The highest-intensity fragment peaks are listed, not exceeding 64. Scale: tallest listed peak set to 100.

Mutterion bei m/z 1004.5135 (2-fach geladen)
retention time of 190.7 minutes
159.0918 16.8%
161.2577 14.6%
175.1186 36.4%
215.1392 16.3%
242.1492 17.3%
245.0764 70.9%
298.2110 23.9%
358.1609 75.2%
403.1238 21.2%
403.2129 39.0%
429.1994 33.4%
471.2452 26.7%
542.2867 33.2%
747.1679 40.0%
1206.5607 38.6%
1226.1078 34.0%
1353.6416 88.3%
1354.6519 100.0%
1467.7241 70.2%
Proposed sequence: DELIAIFTANSTSLEPMR (0.90)
Formula: C87H142N22O30S; Theoretical neutral mass: 2006.9983 Da; Explained intensity: 62%; Bonds covered: 7 of 17; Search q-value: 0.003; Neutral mass: 2007.012 Da
Peaks accounted for:
  175.1186 y_1
  245.0764 b_2
  298.2110 LIA internal
  358.1609 b_3
  403.2129 y_3
  471.2452 b_4
  542.2867 b_5
  1353.6416 y_12
  1354.6519 y_12 isotope

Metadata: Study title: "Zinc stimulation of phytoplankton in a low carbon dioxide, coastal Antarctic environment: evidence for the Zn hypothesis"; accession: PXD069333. The digestion used trypsin. The instrument was Orbitrap Fusion.